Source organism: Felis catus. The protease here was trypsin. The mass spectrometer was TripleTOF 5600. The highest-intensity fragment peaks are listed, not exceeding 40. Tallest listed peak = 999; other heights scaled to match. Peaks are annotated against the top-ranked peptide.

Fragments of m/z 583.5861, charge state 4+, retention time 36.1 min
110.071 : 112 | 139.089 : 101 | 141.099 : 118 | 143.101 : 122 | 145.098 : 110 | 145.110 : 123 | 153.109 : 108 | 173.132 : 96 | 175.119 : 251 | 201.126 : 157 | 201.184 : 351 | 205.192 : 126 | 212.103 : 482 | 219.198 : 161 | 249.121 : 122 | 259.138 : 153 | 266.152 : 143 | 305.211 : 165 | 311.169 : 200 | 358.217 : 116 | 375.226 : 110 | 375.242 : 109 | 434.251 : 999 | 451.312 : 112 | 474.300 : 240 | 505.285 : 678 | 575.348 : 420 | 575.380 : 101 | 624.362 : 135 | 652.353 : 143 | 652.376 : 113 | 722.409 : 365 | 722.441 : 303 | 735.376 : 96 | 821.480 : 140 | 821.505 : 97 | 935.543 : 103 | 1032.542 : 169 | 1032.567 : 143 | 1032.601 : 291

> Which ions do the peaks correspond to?
y1 (175.119), y3 (375.242), y4 (474.300), y5 (575.348), y6 (722.409), y7 (821.480), y8 (935.543), y9 (1032.567), b1 (434.251), b2 (505.285), b3 (652.353), y2-NH3 (259.138), a3 (624.362), internal PN (212.103), internal FT (249.121), internal PNV (311.169), intact tag (305.211)

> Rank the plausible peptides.
(+304.21)-EAFTNK(+304.21)PNVFTVVTR (confidence 0.99)

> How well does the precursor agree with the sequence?
A theoretical m/z of 583.5875 puts the error at -2.4 ppm.

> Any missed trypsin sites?
None were missed.

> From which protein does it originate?
Calponin-homology (CH) domain-containing protein (FLNB, A0ABI7YC43), residues 1340 to 1354.

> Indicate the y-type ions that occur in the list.
y1, y3, y4, y5, y6, y7, y8 and y9.